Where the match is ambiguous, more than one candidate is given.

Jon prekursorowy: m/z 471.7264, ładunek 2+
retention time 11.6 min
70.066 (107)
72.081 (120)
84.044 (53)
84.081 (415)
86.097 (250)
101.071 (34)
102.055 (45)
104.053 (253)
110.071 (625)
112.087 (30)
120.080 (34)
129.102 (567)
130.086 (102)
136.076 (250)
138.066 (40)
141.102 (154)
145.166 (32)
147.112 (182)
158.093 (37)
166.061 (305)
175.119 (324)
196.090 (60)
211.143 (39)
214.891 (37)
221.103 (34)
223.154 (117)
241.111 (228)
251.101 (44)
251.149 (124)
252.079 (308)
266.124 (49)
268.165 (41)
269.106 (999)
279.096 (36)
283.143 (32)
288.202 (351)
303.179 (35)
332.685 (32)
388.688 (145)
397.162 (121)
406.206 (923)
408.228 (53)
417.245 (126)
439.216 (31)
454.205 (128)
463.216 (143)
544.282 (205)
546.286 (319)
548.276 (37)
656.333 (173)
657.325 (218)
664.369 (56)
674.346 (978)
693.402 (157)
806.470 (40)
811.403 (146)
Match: MHQEELR, almost certain
Formula: C38H63N13O13S | Mass error: -0.7 ppm | Share of listed intensity explained: 61% | Backbone bonds with an ion: 6 of 6 | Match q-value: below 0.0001 | Observed mass: 941.438 Da
Annotation: 84.044 immonium E-18; 86.097 immonium L/I; 101.071 immonium Q; 102.055 immonium E; 104.053 immonium M; 110.071 immonium H; 112.087 immonium R-17; 158.093 y1-17; 175.119 y1; 241.111 a2; 266.124 internal-HQ; 269.106 b2; 288.202 y2; 397.162 b3; 406.206 y6^2+; 417.245 y3; 463.216 precursor-17^2+; 546.286 y4; 656.333 y5-18; 657.325 y5-17; 674.346 y5; 811.403 y6

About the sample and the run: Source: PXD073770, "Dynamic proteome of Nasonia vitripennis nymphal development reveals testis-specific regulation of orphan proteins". Origin (species): Nasonia vitripennis. Digest: trypsin. Instrument: Q Exactive HF.